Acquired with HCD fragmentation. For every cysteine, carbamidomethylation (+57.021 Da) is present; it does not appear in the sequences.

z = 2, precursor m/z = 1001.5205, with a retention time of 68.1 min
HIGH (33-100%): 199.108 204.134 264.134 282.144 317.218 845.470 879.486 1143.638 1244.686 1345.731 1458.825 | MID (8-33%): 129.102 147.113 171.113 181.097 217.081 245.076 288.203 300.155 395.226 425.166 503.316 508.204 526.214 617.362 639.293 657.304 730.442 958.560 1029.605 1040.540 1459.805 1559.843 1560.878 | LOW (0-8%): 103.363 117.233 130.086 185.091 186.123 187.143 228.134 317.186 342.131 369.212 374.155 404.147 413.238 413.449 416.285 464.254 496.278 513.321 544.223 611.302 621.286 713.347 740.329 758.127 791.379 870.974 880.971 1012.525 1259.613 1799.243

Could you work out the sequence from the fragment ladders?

Precursor m/z 1001.5205, charge 2+, neutral mass 2001.026 Da.

The y ladder begins at 19.018 (water plus a proton) and is read from the C-terminus:
y1 147.113: +128.095 = K
y2 204.134: +57.021 = G
y3 317.218: +113.084 = L/I
y4 416.285: +99.067 = V
y5 503.316: +87.031 = S
y6 617.362: +114.046 = N
y7 730.442: +113.080 = L/I
y8 845.470: +115.028 = D
y9 958.560: +113.090 = L/I
y10 1029.605: +71.045 = A
y11 1143.638: +114.033 = N
y12 1244.686: +101.048 = T
y13 1345.731: +101.045 = T
y14 1458.825: +113.094 = L/I
Between the last y ion and the whole peptide (MH+): 543.21 = a stretch that the mass alone does not identify

b series from the N-terminal end, starting value H+ (1.007):
b2 245.076: +244.069 = a gap (could be D + E, or M(+15.99) + P, in either order)
b3 342.131: +97.055 = P
b5 544.223: +202.092 = a gap (could be A + M, or T + T, in either order)
b6 657.304: +113.081 = L/I

Partial sequence: (244.069 Da)P(202.092 Da)LTTNALDLNSVLGK. Leu and Ile weigh the same, so both are written L.

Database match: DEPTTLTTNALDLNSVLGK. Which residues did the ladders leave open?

244.069 Da is DE, whose residues add up to 244.070.
202.092 Da is TT, whose residues add up to 202.095.
Total: 2001.027 Da calculated, 2001.026 Da from the precursor.

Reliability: 0.99
Marked peaks: 1345.731 (y13); 282.144 (internal-PTT-H2O); 204.134 (y2); 1244.686 (y12); 317.218 (y3); 199.108 (internal-PT); 1458.825 (y14); 1143.638 (y11); 845.470 (y8); 879.486 (y17^2); 958.560 (y9); 1029.605 (y10); 526.214 (b5-H2O); 730.442 (y7); 639.293 (b6-H2O); 245.076 (b2); 617.362 (y6); 171.113 (internal-LG); 300.155 (internal-PTT); 181.097 (internal-PT-H2O); 147.113 (y1); 217.081 (a2); 129.102 (y1-H2O); 1559.843 (y15); 503.316 (y5); 657.304 (b6); 425.166 (b4-H2O); 870.974 (y17-NH3^2); 130.086 (y1-NH3); 544.223 (b5); 342.131 (b3); 228.134 (internal-LN); 413.238 (internal-PTTL); 416.285 (y4); 186.123 (y2-H2O)